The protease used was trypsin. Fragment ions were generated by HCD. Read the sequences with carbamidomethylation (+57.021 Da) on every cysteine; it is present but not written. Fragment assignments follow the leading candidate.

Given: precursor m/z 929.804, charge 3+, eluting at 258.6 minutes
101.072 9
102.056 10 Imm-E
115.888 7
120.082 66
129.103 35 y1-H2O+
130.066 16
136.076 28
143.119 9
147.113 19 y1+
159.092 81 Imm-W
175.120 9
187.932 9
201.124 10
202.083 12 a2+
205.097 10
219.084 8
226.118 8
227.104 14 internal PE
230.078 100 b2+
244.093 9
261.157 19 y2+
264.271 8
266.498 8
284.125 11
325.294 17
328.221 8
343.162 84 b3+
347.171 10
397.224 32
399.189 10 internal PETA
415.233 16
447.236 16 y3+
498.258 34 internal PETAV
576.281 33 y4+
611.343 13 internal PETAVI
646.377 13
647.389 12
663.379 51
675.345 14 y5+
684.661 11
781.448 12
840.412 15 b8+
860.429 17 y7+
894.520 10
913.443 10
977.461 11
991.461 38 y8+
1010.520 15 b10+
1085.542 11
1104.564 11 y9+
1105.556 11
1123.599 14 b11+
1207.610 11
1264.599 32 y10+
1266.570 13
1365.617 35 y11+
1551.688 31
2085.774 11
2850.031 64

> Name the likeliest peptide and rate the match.
  NDLPETAVIGLLWTCIMNAVEWNK	0.99

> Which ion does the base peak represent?
That's b2+ at m/z 230.078, in other words the first 2 residues (ND), charge 1+.

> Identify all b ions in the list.
b2, b3, b8, b10 and b11.

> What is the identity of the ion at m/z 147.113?
Ion y1+ is the peak at m/z 147.113: the last residue (K), charge 1+.

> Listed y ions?
y1, y2, y3, y4, y5, y7, y8, y9, y10 and y11.